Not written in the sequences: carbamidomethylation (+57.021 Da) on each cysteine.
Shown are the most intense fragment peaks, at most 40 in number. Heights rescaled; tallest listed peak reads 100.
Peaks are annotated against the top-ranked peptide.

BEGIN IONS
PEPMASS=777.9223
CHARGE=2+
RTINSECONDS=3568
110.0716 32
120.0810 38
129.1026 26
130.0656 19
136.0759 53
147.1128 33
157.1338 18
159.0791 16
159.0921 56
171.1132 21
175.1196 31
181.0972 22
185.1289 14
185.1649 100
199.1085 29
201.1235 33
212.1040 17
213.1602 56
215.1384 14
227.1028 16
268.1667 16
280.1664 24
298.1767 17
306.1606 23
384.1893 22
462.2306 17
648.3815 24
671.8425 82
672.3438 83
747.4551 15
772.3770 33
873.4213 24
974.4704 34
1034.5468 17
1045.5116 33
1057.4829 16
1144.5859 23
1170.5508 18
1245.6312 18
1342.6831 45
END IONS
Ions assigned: 110.0716 Imm-H, 171.1132 int. VA, 175.1196 y1, 181.0972 int. PT-H2O, 185.1649 a2, 199.1085 int. PT, 201.1235 int. TV, 213.1602 b2, 280.1664 int. VPT-H2O, 298.1767 int. VPT, 306.1606 y2, 671.8425 y12++, 672.3438 y12++ iso1, 772.3770 y6, 873.4213 y7, 974.4704 y8, 1045.5116 y9, 1144.5859 y10, 1245.6312 y11, 1342.6831 y12
Ranking:
1) IVPTVATTHVTEMR (99%)
Mods: none; Chemical formula: C67H115N19O21S; Error: +4.2 ppm; Matched intensity: 62%; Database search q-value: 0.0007; Measured neutral mass: 1553.830 Da; Residues whose order the peaks leave open: I1-V2, H9-E12

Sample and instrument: Protease for the digest: trypsin. The method of fragmentation was HCD.